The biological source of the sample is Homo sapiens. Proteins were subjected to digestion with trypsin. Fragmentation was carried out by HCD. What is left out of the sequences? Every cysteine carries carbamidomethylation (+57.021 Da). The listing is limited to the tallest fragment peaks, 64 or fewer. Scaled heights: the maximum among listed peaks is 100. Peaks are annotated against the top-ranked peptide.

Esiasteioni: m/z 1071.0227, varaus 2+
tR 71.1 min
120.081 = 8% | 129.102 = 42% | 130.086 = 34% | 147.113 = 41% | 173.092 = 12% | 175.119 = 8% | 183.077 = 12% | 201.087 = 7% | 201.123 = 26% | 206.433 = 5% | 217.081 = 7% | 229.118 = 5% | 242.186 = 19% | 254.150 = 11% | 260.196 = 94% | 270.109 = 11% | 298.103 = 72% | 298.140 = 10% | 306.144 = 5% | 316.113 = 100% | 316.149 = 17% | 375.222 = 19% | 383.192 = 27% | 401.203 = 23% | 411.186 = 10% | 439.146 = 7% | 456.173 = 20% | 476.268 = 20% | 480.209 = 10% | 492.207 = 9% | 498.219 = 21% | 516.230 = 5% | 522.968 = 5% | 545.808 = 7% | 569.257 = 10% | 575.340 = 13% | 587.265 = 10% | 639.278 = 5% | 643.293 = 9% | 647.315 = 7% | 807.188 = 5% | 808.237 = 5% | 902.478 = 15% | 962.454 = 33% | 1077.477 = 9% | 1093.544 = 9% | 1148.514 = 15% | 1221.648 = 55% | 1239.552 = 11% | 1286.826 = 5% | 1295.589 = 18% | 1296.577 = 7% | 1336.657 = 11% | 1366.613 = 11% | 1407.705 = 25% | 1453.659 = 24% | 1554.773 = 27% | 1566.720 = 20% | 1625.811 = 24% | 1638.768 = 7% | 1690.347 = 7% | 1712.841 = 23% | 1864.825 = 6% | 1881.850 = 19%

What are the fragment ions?
147.11: y1 +K | 260.20: y2 +L | 375.22: y3 +D | 476.27: y4 +T | 575.34: y5 +V | 902.48: y8 +PTE | 1221.65: y10 +YR | 1336.66: y11 +D | 1407.71: y12 +A | 1554.77: y13 +F | 1625.81: y14 +A | 1712.84: y15 +S | 201.09: b2 +EA | 316.11: b3 +D | 516.23: b5 +IS | 587.27: b6 +A | 1239.55: b11 | 1566.72: b14 +PTE | 1881.85: b17 +VTD | 129.10: y1-H2O | 130.09: y1-NH3 | 242.19: y2-H2O | 962.45: y17-NH3 2+ | 183.08: b2-H2O | 298.10: b3-H2O | 411.19: b4-H2O | 498.22: b5-H2O | 569.26: b6-H2O | 1864.83: b17-NH3 | 173.09: a2 | 201.12: internal IS | 217.08: internal TD | 229.12: internal DI | 298.14: internal DIS-H2O | 306.14: internal SAF | 316.15: internal DIS | 643.29: internal PTEVTD | 120.08: imm F

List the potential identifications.
EADISAFADYRPTEVTDLK
Match confidence: secure

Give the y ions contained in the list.
y1, y2, y3, y4, y5, y8, y10, y11, y12, y13, y14 and y15.